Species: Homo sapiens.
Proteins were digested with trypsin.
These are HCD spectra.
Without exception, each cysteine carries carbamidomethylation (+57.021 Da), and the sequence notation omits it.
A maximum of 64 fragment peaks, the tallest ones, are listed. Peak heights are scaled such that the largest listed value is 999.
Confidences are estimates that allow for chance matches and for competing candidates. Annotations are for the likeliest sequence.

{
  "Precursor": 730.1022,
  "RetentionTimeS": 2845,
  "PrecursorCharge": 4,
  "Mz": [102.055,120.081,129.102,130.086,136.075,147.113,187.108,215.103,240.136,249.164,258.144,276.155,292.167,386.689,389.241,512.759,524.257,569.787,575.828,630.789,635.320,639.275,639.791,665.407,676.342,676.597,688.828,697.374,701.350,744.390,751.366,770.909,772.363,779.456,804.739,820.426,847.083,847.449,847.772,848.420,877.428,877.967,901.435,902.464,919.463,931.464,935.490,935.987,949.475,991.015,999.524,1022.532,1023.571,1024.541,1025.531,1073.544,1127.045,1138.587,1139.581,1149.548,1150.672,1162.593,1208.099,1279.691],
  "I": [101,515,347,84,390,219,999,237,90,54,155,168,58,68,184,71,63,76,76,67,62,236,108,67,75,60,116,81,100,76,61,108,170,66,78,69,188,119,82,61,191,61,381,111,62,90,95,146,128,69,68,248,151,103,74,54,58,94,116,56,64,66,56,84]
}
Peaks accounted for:
147.113 → y1 +K
276.155 → y2 +E
389.241 → y3 +L
1022.532 → y8
820.426 → y13++
847.083 → y20+++
901.435 → y21+++ +Y
215.103 → b2 +DV
772.363 → b6
386.689 → b6++
639.275 → b10++
129.102 → y1-H2O
130.086 → y1-NH3
258.144 → y2-H2O
187.108 → a2
292.167 → internal YK
102.055 → immonium E
120.081 → immonium F
136.075 → immonium Y
Proposed peptides:
  DVYKEHFQDDVFNEKGWNYILEK at M+1, probable, 90%
Mods: none | Protein's organism: Homo sapiens